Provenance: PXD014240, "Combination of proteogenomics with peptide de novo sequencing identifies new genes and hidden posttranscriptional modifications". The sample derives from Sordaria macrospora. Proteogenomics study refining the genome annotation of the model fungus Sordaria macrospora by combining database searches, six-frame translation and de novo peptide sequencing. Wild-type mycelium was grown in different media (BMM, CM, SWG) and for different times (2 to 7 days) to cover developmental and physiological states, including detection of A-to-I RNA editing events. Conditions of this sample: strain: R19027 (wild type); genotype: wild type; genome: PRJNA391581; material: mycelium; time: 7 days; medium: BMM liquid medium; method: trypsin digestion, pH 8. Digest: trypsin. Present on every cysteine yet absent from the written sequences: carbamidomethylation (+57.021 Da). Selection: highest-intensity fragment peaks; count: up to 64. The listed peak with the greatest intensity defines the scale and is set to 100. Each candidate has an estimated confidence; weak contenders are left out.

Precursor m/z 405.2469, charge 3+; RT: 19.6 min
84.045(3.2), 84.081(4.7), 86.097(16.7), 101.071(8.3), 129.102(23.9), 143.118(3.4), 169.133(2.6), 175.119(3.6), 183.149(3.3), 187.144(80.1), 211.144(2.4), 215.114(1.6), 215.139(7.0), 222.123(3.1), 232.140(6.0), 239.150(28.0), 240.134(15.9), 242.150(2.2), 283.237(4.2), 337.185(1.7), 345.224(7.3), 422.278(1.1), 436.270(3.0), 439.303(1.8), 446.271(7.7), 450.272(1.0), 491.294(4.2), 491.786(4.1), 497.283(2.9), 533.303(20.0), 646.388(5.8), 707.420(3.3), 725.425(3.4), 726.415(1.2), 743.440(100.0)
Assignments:
175.119,y1 +R
232.140,y2 +G
345.224,y3 +I
446.271,y4 +T
533.303,y5 +S
646.388,y6 +L
743.440,y7 +P
436.270,y8²⁺ +K
215.139,b2 +TI
215.114,y2-NH3
725.425,y7-H2O
726.415,y7-NH3
491.294,y9-H2O²⁺
491.786,y9-NH3²⁺
187.144,a2
183.149,internal-PL-CO
211.144,internal-PL
242.150,internal-IQ
84.045,immonium Q-NH3
84.081,immonium K-NH3
86.097,immonium L/I
101.071,immonium Q
Plausible peptides:
1) TIQKPLSTIGR (confidence 99%)
Monoisotopic mass: 1212.7190 Da
Share of listed intensity explained: 76%
Cleavages seen: 9 of 10
Neutral mass: 1212.719 Da